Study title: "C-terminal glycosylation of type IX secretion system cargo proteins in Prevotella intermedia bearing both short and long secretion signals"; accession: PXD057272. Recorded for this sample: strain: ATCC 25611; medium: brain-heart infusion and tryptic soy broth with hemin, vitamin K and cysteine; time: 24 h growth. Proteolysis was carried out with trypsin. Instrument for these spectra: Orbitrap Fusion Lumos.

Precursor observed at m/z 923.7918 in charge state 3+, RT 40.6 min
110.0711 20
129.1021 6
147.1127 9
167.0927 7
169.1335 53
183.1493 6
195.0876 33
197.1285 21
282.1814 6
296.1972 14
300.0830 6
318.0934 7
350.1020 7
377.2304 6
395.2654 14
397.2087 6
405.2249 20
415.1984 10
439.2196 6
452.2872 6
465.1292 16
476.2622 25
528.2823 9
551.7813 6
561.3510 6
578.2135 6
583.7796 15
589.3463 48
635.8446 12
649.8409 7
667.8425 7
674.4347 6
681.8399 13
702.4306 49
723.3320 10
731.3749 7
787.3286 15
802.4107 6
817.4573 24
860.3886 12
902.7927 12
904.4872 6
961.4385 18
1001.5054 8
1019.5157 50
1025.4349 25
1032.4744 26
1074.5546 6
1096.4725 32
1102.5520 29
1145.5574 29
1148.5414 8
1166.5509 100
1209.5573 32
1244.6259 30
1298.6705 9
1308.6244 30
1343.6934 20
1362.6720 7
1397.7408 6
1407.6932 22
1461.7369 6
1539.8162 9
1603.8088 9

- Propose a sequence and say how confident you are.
  HGPIALIDSDM[+15.9949]PVVVIATHNSM[+15.9949]YEK, 99%

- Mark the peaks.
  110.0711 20 H immonium
129.1021 6 y1-H2O
147.1127 9 y1
167.0927 7 a2
169.1335 53 int(PV-CO)
183.1493 6 none
195.0876 33 b2
197.1285 21 int(PV)
282.1814 6 int(PIA)
296.1972 14 int(PVV)
300.0830 6 int(DSD-H2O)
318.0934 7 int(DSD)
350.1020 7 int(SDM[+15.9949])
377.2304 6 a4
395.2654 14 int(PIAL)
397.2087 6 none
405.2249 20 b4
415.1984 10 none
439.2196 6 y3
452.2872 6 none
465.1292 16 int(DSDM[+15.9949])
476.2622 25 b5
528.2823 9 none
551.7813 6 none
561.3510 6 a6
578.2135 6 none
583.7796 15 b11²⁺
589.3463 48 b6
635.8446 12 none
649.8409 7 none
667.8425 7 none
674.4347 6 a7
681.8399 13 b13²⁺
702.4306 49 b7
723.3320 10 y6-CH4SO
731.3749 7 b14²⁺
787.3286 15 y6
802.4107 6 y14²⁺
817.4573 24 b8
860.3886 12 y7-CH4SO
902.7927 12 none
904.4872 6 b9
961.4385 18 y8-CH4SO
1001.5054 8 b10-H2O
1019.5157 50 b10
1025.4349 25 y8
1032.4744 26 y9-CH4SO
1074.5546 6 none
1096.4725 32 y9
1102.5520 29 b11-CH4SO
1145.5574 29 y10-CH4SO
1148.5414 8 b11-H2O
1166.5509 100 b11
1209.5573 32 y10
1244.6259 30 y11-CH4SO
1298.6705 9 b13-CH4SO
1308.6244 30 y11
1343.6934 20 y12-CH4SO
1362.6720 7 b13
1397.7408 6 b14-CH4SO
1407.6932 22 y12
1461.7369 6 b14
1539.8162 9 y14-CH4SO
1603.8088 9 y14

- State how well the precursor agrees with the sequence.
  The calculated m/z equals 923.7911; accordingly, the error equals +0.8 ppm.

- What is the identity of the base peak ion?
  It is b11 at m/z 1166.5509: the first 11 residues (HGPIALIDSDM), charge 1+.